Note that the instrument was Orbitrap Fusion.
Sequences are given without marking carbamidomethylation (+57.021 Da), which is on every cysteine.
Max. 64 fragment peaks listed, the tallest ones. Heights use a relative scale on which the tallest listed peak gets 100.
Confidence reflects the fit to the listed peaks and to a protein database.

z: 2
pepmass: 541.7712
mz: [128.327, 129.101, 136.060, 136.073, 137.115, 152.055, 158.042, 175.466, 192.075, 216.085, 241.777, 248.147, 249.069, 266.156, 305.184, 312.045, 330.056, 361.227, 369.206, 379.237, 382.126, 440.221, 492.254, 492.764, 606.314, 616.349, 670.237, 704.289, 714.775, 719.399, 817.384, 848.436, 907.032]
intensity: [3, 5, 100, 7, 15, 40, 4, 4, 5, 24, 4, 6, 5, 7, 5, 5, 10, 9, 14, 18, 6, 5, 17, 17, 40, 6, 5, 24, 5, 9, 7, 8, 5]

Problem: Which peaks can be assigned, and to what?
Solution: {"b2-H2O": 248.147, "b2": 266.156, "b3-H2O": 361.227, "y3": 369.206, "b3": 379.237, "y6-H3PO4": 606.314, "b6-H3PO4": 616.349, "y6": 704.289, "y7-H3PO4": 719.399, "y8-H3PO4": 848.436}

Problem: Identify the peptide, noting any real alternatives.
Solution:
  K(+8)EIPAS(ph)PSR(+10) - 0.99